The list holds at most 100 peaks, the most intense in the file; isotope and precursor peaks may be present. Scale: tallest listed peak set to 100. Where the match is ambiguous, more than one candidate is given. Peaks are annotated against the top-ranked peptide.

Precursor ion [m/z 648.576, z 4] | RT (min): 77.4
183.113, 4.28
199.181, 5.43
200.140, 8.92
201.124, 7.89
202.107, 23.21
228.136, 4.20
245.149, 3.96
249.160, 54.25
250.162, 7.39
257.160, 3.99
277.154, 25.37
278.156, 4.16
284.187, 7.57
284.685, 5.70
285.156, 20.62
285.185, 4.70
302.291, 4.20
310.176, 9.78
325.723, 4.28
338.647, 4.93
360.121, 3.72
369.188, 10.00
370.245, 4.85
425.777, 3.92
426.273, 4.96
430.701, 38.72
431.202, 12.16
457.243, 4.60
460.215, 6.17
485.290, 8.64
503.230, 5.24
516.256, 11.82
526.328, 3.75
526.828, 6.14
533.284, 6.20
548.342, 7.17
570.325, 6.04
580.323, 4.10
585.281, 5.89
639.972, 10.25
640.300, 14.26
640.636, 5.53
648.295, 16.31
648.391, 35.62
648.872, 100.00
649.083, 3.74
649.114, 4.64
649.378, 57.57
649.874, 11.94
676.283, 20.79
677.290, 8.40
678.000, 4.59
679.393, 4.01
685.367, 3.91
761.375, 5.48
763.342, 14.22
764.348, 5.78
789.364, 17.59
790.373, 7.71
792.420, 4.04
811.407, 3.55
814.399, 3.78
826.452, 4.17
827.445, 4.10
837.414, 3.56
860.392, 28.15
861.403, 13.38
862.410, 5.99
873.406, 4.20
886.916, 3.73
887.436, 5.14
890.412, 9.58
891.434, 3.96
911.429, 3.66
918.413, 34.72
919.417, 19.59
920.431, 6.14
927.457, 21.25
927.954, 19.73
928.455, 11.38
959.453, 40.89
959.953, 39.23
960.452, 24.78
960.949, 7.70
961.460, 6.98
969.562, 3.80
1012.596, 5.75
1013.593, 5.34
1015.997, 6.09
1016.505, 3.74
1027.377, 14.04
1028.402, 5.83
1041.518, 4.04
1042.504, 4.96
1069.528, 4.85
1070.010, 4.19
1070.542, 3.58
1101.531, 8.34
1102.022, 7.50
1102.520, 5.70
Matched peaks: y(2) +YK at 310.176 | y(3) +F at 457.243 | y(4) +I at 570.325 | y(5) +D at 685.367 | y(6) +E at 814.399 | y(8) +DL at 1042.504 | y(13)(2+) at 837.414 | y(15)(2+) +PM(+15.99) at 959.453 | y(15)(3+) at 639.972 | y(16)(2+) +L at 1015.997 | y(18)(2+) +GN at 1101.531 | b(2) +LY at 277.154 | b(19)(3+) at 761.375 | y(15)-CH4SO(2+) at 927.457 | y(18)-CH4SO(2+) at 1069.528 | a(2) at 249.160 | internal IGN at 285.156 | internal PM(+15.99)D at 360.121 | a(2)+i at 250.162 | b(2)+i at 278.156 | y(15)-CH4SO(2+)+i at 927.954 | y(15)-CH4SO(2+)+2i at 928.455 | y(15)(2+)+i at 959.953 | y(15)(2+)+2i at 960.452 | y(15)(2+)+3i at 960.949 | y(16)(2+)+i at 1016.505
Assignment: LYIGNLPM(+15.99)DMKEKDLEDIFYK (prob. 0.75); alternatively LYIGNLPMDM(+15.99)KEKDLEDIFYK (prob. 0.20)
Same sequence; the site is what is uncertain.
Source protein: RRM domain-containing protein (Esi_0053_0089, D8LPT5) | Protein positions: 56-76 | Organism: Ectocarpus siliculosus | Observed mass: 2590.275 Da

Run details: Sampled organism(s): Ectocarpus siliculosus. Sample conditions: strain: Ec32; material: histones from isolated nuclei; extract: acid-extracted histones, SDS-PAGE gel band, protease digest. Digested with trypsin. Instrument: Q Exactive HF-X; fragmentation: HCD.